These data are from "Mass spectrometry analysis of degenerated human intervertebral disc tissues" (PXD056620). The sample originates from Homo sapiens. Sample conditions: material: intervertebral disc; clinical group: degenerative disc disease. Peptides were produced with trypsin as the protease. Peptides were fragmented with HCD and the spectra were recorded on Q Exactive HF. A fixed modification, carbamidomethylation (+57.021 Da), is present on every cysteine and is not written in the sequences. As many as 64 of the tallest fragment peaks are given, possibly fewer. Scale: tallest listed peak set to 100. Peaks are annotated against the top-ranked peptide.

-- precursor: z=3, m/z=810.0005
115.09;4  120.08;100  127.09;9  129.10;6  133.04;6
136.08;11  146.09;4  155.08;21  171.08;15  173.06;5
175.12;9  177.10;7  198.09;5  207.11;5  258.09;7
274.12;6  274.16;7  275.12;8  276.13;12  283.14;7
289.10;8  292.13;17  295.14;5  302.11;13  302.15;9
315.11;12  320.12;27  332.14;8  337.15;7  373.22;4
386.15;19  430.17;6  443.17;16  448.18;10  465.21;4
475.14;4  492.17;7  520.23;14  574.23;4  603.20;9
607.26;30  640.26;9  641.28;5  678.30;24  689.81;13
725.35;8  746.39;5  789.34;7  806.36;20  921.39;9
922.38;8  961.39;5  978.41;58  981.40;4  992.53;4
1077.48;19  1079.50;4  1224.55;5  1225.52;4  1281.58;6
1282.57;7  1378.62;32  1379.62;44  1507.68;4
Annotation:
m/z 175.12: y1
m/z 520.23: y4
m/z 607.26: y5
m/z 678.30: y6
m/z 806.36: y7
m/z 921.39: y8
m/z 978.41: y9
m/z 1077.48: y10
m/z 1224.55: y11
m/z 641.28: y12²⁺
m/z 1378.62: y13
m/z 689.81: y13²⁺
m/z 173.06: b2
m/z 320.12: b3
m/z 448.18: b4
m/z 789.34: y7-NH3
m/z 961.39: y9-NH3
m/z 302.11: b3-H2O
m/z 430.17: b4-H2O
m/z 292.13: a3
m/z 127.09: internal-GP-CO
m/z 155.08: internal-GP
m/z 258.09: internal-PC
m/z 276.13: internal-FQ
m/z 283.14: internal-QPG
m/z 289.10: internal-QC
m/z 302.15: internal-PGF
m/z 315.11: internal-CGP
m/z 386.15: internal-PCQ
m/z 443.17: internal-QCGP
m/z 475.14: internal-CGPC
m/z 120.08: F immonium
m/z 133.04: C(cam) immonium
m/z 1379.62: y13 isotope
Leading candidate: (fo)-GSFQCGPCQPGFVGDQASGCQR 85%
Modified residues: formylation on the N-terminus
Chemical formula: C98H146N32O35S3
Monoisotopic mass: 2426.9790 Da
Bonds covered: 14 of 21
From protein: Cartilage oligomeric matrix protein (COMP, P49747)
Precursor neutral mass: 2426.980 Da